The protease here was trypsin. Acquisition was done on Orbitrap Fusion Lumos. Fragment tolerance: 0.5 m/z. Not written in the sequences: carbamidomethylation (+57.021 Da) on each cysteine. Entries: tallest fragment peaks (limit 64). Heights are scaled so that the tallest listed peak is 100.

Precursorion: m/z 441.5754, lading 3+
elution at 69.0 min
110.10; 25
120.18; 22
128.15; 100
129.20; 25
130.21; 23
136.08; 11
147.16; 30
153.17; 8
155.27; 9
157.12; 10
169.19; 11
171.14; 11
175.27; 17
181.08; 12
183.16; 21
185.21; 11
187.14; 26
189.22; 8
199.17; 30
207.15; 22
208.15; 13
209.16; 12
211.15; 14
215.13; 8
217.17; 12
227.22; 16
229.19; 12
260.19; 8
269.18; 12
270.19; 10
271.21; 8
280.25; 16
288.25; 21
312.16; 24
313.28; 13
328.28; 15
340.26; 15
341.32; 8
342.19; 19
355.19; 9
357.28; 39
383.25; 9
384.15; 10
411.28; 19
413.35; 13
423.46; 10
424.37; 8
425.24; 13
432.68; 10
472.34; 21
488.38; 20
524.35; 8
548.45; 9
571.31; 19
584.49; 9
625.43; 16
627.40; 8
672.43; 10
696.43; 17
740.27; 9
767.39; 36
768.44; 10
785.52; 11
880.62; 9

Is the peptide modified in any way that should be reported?
Yes. To report: acetylation on the N-terminus.

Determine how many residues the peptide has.
12 residues long.

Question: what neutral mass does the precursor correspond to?
By the relation M = (m/z − 1.00728) × 3, M is 1321.704 Da.

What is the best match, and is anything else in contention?
[Acetyl]-LADTIAAHMPLK
Confidence in the match: 85%

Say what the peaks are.
110.10	imm H
128.15	a1+
147.16	y1+
199.17	a2+
227.22	b2+
260.19	y2+
342.19	b3+
357.28	y3+
425.24	b4-H2O+
488.38	y4+
584.49	y11++
625.43	y5+
627.40	b6+
696.43	y6+
767.39	y7+
768.44	y7+ M+1
880.62	y8+

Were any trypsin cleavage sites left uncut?
None present.

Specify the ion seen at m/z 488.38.
The signal at m/z 488.38 corresponds to y4+, namely the last 4 residues (MPLK), charge 1+.